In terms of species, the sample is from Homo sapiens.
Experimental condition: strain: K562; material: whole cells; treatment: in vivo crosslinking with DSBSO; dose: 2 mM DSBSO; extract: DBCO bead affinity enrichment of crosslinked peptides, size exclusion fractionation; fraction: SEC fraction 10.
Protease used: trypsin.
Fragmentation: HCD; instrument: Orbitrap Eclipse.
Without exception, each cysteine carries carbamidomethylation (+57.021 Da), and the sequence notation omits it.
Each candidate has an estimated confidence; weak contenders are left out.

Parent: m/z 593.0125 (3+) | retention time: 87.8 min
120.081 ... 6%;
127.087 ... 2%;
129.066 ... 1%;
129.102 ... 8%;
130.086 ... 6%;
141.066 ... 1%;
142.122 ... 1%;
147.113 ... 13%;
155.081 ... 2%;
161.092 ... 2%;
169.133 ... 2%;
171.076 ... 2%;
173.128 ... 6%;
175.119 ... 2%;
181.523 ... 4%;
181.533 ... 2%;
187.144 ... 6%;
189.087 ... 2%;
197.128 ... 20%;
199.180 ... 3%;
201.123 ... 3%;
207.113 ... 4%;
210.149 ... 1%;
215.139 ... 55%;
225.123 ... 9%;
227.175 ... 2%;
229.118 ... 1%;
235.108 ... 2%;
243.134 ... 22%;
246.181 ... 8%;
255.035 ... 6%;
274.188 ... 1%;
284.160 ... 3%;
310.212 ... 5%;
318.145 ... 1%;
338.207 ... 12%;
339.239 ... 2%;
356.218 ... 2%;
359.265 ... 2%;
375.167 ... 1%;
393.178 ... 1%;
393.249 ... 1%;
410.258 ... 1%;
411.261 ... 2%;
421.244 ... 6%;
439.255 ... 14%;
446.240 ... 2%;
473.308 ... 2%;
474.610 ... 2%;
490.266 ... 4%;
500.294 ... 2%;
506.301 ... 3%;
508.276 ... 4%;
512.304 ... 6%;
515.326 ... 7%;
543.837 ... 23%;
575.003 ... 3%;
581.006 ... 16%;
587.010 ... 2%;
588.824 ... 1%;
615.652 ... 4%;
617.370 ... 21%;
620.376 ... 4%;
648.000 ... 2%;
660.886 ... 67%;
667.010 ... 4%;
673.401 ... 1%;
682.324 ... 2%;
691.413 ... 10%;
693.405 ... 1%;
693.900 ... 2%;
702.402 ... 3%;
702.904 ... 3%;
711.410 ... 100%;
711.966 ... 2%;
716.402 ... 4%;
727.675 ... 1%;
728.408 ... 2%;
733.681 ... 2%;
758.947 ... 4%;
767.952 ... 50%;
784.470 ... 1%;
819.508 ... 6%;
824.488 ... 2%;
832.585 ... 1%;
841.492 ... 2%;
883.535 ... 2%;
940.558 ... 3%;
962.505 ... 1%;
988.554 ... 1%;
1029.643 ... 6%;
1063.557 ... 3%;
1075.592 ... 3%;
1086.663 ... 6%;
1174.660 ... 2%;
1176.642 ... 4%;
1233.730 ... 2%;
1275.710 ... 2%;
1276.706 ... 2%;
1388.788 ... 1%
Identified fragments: 147.113 is y1 +K | 246.181 is y2 +V | 359.265 is y3 +L | 473.308 is y4 +N | 620.376 is y5 +F | 691.413 is y6 +A | 819.508 is y7 +K | 410.258 is y7++ | 1029.643 is y9 +PL | 515.326 is y9++ | 1086.663 is y10 +G | 543.837 is y10++ | 1233.730 is y11 +F | 617.370 is y11++ | 660.886 is y12++ +S | 711.410 is y13++ +T | 474.610 is y13+++ | 767.952 is y14++ +L | 512.304 is y14+++ | 824.488 is y15++ +L | 243.134 is b2 +EL | 356.218 is b3 +L | 129.102 is y1-H2O | 130.086 is y1-NH3 | 702.402 is y13-H2O++ | 758.947 is y14-H2O++ | 225.123 is b2-H2O | 338.207 is b3-H2O | 439.255 is b4-H2O | 215.139 is a2 | 587.010 is parent-H2O+++ | 127.087 is int(GP-CO) | 155.081 is int(GP) | 161.092 is int(TS-CO) | 171.076 is int(TS-H2O) | 189.087 is int(TS) | 199.180 is int(LL-CO) | 207.113 is int(SF-CO) | 227.175 is int(LL) | 235.108 is int(SF) | 339.239 is int(PLK) | 393.178 is int(TSFG) | 446.240 is int(AFNL) | 120.081 is immonium F | 702.904 is y13-H2O++ 13C
Likeliest peptide: ELLTSFGPLKAFNLVK, 99%
Formula: C85H137N19O22
Calculated mass: 1776.0186 Da
Explained intensity: 76%
Backbone bonds with an ion: 14 of 15
Source protein: Splicing factor U2AF 65 kDa subunit (U2AF2, P26368)
Position in protein: 277-292
Organism: Homo sapiens
Order not fixed by the main ion series: P8-L9